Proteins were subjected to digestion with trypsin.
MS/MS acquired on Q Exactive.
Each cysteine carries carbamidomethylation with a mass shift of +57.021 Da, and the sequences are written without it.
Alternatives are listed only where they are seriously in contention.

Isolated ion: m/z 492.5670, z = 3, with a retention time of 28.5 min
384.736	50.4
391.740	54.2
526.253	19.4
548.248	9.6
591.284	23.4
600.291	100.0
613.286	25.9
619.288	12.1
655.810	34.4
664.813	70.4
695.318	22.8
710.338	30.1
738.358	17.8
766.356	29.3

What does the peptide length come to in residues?
A total of 12 residues.

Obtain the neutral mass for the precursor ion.
1474.679 Da, found by subtracting 1.00728 from the m/z and multiplying the difference by 3.

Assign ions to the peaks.
  526.253 y4
  613.286 y5
  710.338 y6
  600.291 y10^2
  664.813 y11^2
  695.318 b5
  766.356 b6
  591.284 y10-H2O^2
  655.810 y11-H2O^2
  548.248 b9-H2O^2
  738.358 a6

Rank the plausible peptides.
FEFRDAPSYSEK (firm)

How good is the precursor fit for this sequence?
Calculation gives m/z 492.5649, hence an error of +4.3 ppm.

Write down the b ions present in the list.
b5 and b6.

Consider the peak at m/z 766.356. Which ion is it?
m/z 766.356 is due to b6, that is, the first 6 residues (FEFRDA), charge 1+.